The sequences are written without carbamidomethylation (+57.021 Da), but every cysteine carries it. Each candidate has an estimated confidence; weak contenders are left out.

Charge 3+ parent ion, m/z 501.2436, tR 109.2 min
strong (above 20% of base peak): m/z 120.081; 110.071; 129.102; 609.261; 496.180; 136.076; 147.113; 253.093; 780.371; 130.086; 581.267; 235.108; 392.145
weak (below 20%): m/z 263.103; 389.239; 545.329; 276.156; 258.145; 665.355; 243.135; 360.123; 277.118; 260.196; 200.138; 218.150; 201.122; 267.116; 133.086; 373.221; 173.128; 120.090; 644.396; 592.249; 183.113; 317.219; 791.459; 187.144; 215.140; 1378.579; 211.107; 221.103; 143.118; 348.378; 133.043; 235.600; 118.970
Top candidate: HDENLLDFELEK
Posterior probability: 0.99
Mods: none
Molecular formula: C66H100N16O24
Precursor mass error: -0.4 ppm
Intensity explained: 78%
Bond coverage: 8 of 11
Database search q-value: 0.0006
Precursor neutral mass: 1500.709 Da
Labelled peaks:
* 147.113 = y1
* 276.156 = y2
* 389.239 = y3
* 665.355 = y5
* 780.371 = y6
* 253.093 = b2
* 496.180 = b4
* 609.261 = b5
* 129.102 = y1-18
* 130.086 = y1-17
* 258.145 = y2-18
* 581.267 = a5
* 215.140 = EL-28 internal
* 235.108 = DF-28 internal
* 243.135 = EL internal
* 263.103 = DF internal
* 277.118 = FE internal
* 392.145 = DFE internal
* 110.071 = immonium H
* 120.081 = immonium F

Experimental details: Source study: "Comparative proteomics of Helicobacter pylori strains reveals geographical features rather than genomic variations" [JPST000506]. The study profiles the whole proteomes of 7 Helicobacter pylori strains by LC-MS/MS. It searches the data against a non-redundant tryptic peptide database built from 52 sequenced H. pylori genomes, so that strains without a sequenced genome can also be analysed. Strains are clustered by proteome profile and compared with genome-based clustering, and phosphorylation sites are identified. Conditions of this sample: organism: Helicobacter pylori. Digest: trypsin.